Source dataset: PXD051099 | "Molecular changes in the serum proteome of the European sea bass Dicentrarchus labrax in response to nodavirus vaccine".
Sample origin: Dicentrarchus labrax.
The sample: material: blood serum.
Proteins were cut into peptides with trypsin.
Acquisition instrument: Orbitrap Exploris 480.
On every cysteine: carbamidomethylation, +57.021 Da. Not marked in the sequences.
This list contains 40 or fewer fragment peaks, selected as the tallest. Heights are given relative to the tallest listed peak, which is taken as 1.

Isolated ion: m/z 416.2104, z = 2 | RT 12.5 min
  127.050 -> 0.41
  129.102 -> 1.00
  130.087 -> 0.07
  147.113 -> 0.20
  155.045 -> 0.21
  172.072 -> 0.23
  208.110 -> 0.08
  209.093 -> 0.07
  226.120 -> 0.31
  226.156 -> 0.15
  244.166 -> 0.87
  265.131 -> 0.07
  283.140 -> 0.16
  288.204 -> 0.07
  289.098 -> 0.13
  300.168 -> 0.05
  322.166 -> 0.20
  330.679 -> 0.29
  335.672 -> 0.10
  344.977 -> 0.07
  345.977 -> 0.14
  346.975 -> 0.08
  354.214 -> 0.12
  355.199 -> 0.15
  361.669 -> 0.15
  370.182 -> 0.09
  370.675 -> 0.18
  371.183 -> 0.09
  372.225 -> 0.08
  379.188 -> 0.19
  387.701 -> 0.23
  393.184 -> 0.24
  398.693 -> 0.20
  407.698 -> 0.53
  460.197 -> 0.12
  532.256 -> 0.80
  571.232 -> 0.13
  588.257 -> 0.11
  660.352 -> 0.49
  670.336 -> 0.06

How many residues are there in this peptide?
Residue count: 7.

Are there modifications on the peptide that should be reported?
No modifications to list.

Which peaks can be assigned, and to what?
147.113 y1 +K | 244.166 y2 +P | 372.225 y3 +Q | 532.256 y4 +C | 660.352 y5 +K | 330.679 y5^2 | 387.701 y6^2 +N | 172.072 b2 +GN | 300.168 b3 +K | 460.197 b4 +C | 588.257 b5 +Q | 129.102 y1-18 | 130.087 y1-17 | 226.156 y2-18 | 354.214 y3-18 | 355.199 y3-17 | 322.166 y5-17^2 | 379.188 y6-17^2 | 155.045 b2-17 | 283.140 b3-17 | 571.232 b5-17 | 407.698 p-17^2 | 226.120 int(QP) | 289.098 int(CQ)

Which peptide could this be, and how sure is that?
GNKCQPK
Estimated probability: 99%

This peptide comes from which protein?
Sushi domain-containing protein (A0A8C4NNZ1), residues 80 to 86.

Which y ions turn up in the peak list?
y1, y2, y3, y4, y5 and y6.

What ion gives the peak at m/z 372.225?
The peak at m/z 372.225 is y3: the last 3 residues (QPK), charge 1+.